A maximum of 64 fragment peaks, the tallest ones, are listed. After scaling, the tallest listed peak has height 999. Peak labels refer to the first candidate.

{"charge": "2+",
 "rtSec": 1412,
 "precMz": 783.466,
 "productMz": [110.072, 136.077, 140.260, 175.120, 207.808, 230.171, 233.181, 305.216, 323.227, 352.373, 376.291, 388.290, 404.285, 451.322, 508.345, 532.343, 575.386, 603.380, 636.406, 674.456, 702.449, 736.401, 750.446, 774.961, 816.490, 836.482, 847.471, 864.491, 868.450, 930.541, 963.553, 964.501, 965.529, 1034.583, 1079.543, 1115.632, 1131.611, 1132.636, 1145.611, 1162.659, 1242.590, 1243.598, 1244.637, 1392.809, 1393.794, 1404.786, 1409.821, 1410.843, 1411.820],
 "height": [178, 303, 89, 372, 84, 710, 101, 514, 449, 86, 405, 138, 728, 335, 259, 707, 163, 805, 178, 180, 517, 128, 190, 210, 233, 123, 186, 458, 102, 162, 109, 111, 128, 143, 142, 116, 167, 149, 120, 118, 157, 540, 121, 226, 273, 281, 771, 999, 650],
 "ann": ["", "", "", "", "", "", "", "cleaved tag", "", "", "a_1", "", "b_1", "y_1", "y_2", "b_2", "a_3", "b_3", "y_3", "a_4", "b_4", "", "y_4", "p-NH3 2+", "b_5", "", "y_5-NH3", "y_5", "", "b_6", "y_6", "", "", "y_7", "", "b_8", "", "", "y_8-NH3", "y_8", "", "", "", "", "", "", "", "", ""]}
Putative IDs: {"(tmtpro)-VQAVNNQGK(tmtpro)": 0.99}
Mods: a TMTpro tag on the N-terminus and a TMTpro tag on K9
Molecular formula: C55[13C]14H118N16[15N]4O20
Calculated monoisotopic mass: 1564.9182 Da
Backbone bonds with an ion: 8 of 8
From protein: Neural cell adhesion molecule L1 (L1cam, P11627)
Position in protein: 787-795
Organism: Mus musculus
Precursor neutral mass: 1564.917 Da
Stretches of unproven order: none

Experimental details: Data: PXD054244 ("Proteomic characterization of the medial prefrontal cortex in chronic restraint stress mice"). Derived from Mus musculus. Experimental condition: material: medial prefrontal cortex. Digested with trypsin. Acquisition was done on Orbitrap Fusion Lumos.